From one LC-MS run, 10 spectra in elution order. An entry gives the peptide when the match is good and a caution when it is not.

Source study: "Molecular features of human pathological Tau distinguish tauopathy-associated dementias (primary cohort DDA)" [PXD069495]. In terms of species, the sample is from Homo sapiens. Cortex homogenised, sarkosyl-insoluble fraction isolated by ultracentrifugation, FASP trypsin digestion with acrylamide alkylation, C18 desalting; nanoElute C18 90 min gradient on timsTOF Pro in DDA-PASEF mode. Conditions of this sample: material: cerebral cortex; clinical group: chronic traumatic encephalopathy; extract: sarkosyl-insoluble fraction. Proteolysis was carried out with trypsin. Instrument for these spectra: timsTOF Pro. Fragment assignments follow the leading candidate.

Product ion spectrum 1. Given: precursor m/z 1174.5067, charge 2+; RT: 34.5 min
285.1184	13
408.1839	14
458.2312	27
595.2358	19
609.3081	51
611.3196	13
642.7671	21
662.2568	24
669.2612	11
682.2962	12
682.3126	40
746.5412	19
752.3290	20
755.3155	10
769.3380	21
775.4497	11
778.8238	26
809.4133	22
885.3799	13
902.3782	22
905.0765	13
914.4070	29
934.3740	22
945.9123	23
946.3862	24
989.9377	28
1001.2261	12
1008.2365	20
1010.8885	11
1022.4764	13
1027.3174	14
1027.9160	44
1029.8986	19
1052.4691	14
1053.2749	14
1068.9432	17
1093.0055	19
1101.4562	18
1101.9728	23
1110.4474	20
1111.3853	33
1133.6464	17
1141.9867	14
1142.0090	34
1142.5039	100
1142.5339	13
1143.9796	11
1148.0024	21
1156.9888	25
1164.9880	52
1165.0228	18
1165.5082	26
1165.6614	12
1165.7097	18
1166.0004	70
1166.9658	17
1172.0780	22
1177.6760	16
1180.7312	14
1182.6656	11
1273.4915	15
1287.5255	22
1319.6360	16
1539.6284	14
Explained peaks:
- 458.2312: b4+
- 609.3081: y4+
- 682.3126: b6+
- 752.3290: b7-NH3+
- 769.3380: b7+
- 902.3782: y14++
- 945.9123: y15++
- 1027.9160: b17++
- 1101.4562: b18++
- 1110.4474: b10-NH3+
- 1142.5039: precursor-CH4SO++
- 1165.5082: precursor-H2O++
- 1166.0004: precursor-NH3++
- 1539.6284: b13+
Sequence: SQLESHSDQN(deam)M(ox)HQAEEWFK, 45% or SQLESHSDQNM(ox)HQ(deam)AEEWFK, 20% or SQLESHSDQ(deam)NM(ox)HQAEEWFK, 20%
Positional isomers that this scan does not fully resolve.

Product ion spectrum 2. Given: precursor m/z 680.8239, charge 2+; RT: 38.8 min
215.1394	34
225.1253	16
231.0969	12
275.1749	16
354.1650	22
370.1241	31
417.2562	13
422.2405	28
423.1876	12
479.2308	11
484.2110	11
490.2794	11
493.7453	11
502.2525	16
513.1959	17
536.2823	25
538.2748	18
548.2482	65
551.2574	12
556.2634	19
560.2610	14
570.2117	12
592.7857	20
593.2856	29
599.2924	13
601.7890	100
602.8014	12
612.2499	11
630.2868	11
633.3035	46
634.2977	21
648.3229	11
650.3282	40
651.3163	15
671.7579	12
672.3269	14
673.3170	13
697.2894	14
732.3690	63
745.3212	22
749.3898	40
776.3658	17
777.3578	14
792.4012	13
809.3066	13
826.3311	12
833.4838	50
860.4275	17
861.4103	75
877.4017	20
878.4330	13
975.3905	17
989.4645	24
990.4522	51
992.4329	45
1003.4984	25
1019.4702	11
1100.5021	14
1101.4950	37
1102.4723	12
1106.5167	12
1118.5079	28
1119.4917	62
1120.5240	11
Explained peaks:
- 215.1394: a2+
- 225.1253: b2-H2O+
- 275.1749: y2+
- 354.1650: b3-H2O+
- 370.1241: internal EE(-h2o)E
- 422.2405: y3+
- 536.2823: y4+
- 612.2499: b5+
- 633.3035: y5-NH3+
- 650.3282: y5+
- 732.3690: y6-NH3+
- 749.3898: y6+
- 860.4275: y7-H2O+
- 861.4103: y7-NH3+
- 878.4330: y7+
- 989.4645: y8+
- 1100.5021: y9-H2O+
- 1101.4950: y9-NH3+
- 1118.5079: y9+
Sequence: ELEE(-h2o)EVNNFQK, 55% or ELE(-h2o)EEVNNFQK, 25% or ELEEE(-h2o)VNNFQK, 5%
Positional isomers that this scan does not fully resolve.

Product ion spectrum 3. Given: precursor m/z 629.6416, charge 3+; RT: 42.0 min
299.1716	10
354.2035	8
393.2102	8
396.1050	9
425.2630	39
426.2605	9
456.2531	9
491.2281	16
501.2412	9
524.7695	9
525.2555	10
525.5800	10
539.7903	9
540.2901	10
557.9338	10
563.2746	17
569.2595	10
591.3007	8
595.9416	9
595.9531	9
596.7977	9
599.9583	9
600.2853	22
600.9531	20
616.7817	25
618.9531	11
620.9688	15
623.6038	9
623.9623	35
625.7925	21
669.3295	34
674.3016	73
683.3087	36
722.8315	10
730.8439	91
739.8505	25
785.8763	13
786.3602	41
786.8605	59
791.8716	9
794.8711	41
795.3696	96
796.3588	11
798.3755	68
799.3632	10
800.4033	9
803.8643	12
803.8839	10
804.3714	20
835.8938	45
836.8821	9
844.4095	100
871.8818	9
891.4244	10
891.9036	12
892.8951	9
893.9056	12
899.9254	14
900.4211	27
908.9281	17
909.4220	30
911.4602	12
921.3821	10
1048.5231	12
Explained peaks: no assignments
Sequence: no peptide assigned

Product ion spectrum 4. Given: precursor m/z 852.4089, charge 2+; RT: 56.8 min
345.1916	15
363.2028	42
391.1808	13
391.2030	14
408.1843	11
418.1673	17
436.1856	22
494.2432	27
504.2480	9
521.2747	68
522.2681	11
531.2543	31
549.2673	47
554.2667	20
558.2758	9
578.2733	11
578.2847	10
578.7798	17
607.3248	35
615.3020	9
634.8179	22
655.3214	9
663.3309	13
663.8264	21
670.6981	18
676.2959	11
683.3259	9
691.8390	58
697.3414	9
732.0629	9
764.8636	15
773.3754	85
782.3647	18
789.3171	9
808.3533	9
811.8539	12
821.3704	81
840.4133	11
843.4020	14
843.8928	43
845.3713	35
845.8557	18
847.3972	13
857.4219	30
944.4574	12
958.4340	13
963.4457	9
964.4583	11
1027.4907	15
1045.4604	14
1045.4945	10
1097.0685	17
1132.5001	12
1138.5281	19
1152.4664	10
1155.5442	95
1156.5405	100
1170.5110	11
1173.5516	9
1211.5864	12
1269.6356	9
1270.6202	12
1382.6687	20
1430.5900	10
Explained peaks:
- 345.1916: y3-H2O+
- 363.2028: y3+
- 418.1673: b5-H2O+
- 436.1856: b5+
- 494.2432: y4+
- 521.2747: a6+
- 531.2543: b6-H2O+
- 549.2673: b6+
- 578.2733: y10++
- 607.3248: y5+
- 634.8179: y11++
- 663.3309: y12++
- 663.8264: y12++ M+1
- 683.3259: y13-NH3++
- 691.8390: y13++
- 764.8636: y14-NH3++
- 773.3754: y14++
- 843.4020: precursor-H2O++
- 843.8928: precursor-NH3++
- 847.3972: b9+
- 857.4219: y7+
- 944.4574: y8+
- 1027.4907: y9+
- 1138.5281: y10-NH3+
- 1155.5442: y10+
- 1156.5405: y10+ M+1
- 1382.6687: y13+
Sequence: SAYGGLQT(-h2o)SSYLMSTR, 85%

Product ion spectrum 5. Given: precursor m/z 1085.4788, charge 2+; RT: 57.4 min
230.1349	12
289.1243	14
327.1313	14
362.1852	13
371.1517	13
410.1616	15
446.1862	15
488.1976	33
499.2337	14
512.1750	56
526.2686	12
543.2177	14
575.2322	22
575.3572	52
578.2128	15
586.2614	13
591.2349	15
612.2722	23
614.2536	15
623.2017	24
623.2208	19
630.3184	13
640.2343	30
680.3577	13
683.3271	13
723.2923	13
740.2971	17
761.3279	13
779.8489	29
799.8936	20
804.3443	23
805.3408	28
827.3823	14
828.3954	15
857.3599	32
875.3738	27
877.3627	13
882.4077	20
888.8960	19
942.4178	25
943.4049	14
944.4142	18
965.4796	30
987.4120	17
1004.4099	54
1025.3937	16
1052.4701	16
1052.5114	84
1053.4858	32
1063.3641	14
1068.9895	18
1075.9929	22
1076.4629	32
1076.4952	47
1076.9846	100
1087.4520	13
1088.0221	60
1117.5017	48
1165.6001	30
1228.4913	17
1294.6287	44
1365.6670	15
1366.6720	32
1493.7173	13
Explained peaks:
- 512.1750: y4+
- 526.2686: b5-NH3+
- 623.2017: y5-NH3+
- 640.2343: y5+
- 680.3577: b6+
- 827.3823: b7+
- 942.4178: b8+
- 944.4142: y16++
- 987.4120: y8+
- 1076.4629: precursor-H2O++
Sequence: GPQLFHM(ox)DPSGTFVQC(triox)DAR, 35%

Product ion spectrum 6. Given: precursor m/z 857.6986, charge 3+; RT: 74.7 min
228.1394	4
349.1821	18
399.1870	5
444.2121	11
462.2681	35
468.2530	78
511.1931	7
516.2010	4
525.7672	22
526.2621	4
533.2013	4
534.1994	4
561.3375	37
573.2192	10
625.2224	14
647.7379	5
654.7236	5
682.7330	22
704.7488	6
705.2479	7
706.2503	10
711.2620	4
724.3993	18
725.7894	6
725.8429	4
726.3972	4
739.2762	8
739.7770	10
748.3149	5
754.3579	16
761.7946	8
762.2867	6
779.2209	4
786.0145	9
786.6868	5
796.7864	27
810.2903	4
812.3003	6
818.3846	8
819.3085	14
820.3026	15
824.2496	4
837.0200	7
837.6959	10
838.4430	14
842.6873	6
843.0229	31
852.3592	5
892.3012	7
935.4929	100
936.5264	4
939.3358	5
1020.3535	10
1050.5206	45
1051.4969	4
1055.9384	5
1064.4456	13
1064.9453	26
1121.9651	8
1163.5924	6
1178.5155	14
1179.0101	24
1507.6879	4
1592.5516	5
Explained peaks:
- 349.1821: y3+
- 444.2121: b4+
- 462.2681: y4+
- 468.2530: y8++
- 525.7672: y9++
- 561.3375: y5+
- 724.3993: y6+
- 725.8429: y13++
- 754.3579: y14++
- 818.3846: y15++
- 838.4430: y7+
- 935.4929: y8+
- 1050.5206: y9+
- 1055.9384: y19-NH3++
- 1064.4456: y19++
- 1064.9453: y19++ M+1
- 1163.5924: y10+
- 1507.6879: y14+
Sequence: TDLNPDNLQGGDDLDPNYVLSSR with an iron(III) ion in place of three protons (+52.911 Da); the site is not settled, 90%

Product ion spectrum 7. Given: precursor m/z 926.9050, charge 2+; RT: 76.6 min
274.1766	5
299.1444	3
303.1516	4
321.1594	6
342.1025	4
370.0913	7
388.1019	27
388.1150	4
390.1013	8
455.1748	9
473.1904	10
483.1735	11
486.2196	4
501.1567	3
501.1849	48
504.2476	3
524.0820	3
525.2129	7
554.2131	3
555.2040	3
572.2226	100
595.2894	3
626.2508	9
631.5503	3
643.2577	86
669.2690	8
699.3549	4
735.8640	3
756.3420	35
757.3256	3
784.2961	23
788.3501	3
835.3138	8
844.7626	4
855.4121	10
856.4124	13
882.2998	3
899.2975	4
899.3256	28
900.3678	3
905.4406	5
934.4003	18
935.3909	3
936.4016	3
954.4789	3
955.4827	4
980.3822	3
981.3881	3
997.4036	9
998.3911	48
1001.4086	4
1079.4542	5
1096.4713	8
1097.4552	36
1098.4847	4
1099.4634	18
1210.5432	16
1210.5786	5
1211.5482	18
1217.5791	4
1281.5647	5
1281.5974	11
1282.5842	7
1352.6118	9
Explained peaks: no assignments
Sequence: none found

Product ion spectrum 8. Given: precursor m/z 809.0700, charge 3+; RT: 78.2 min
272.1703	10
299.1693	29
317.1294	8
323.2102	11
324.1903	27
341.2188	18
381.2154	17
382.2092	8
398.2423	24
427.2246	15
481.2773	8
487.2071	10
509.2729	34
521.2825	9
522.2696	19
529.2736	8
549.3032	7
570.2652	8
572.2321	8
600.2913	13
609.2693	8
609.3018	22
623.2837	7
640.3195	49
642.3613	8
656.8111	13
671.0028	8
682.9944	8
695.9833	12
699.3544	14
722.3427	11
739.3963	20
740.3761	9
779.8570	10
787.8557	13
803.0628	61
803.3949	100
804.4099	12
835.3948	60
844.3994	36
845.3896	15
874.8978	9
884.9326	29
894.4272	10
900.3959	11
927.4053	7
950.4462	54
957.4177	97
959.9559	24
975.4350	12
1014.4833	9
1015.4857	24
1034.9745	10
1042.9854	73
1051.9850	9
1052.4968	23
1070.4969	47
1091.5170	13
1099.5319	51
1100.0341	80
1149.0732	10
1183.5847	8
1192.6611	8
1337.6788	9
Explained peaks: no assignments
Sequence: no peptide assigned

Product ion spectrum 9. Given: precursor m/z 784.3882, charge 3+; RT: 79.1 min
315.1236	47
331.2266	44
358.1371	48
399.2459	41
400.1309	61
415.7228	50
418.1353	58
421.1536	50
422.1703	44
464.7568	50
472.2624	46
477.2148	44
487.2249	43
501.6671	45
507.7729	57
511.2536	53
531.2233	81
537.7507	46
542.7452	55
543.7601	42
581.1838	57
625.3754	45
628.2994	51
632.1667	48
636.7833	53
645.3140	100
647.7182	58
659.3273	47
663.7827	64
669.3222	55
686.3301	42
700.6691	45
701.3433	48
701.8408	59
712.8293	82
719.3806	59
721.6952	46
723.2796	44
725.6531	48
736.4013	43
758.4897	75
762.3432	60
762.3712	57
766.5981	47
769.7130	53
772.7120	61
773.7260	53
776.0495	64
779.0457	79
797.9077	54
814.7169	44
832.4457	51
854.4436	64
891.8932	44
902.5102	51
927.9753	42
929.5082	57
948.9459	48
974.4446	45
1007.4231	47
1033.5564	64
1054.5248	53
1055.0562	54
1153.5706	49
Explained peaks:
- 400.1309: b3-H2O+
- 418.1353: b3+
- 531.2233: b4+
- 669.3222: y6+
- 712.8293: y14++
- 762.3712: y15++
- 854.4436: y17++
- 1054.5248: y20++
Sequence: ENC(pam)LILAVSPANSDLANSDALK + a sodium ion in place of a proton (+21.982 Da) (site open), 30%

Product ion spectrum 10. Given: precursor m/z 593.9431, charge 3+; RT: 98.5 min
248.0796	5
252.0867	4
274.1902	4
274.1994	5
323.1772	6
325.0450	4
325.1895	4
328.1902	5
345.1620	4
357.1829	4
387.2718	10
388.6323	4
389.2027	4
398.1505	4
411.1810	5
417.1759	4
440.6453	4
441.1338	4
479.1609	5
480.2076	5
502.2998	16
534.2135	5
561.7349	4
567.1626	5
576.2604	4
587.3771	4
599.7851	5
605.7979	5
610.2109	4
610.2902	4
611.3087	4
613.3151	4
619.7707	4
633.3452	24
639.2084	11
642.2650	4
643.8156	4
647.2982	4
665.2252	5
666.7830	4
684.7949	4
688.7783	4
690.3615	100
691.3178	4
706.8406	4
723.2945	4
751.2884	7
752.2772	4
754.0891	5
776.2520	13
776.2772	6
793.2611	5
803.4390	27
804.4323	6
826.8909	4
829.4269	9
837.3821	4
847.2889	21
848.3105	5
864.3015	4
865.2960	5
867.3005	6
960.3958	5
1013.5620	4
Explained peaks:
- 274.1902: y2+
- 328.1902: internal DLV
- 387.2718: y3+
- 480.2076: b5-H2O+
- 502.2998: y4+
- 576.2604: y10-H2O++
- 611.3087: b6+
- 633.3452: y5+
- 690.3615: y6+
- 793.2611: b7+
- 803.4390: y7+
- 864.3015: b8+
Sequence: EPAAEIEALLGMDLVR, carrying an iron(III) ion in place of three protons (+52.911 Da) at an undetermined site, 90%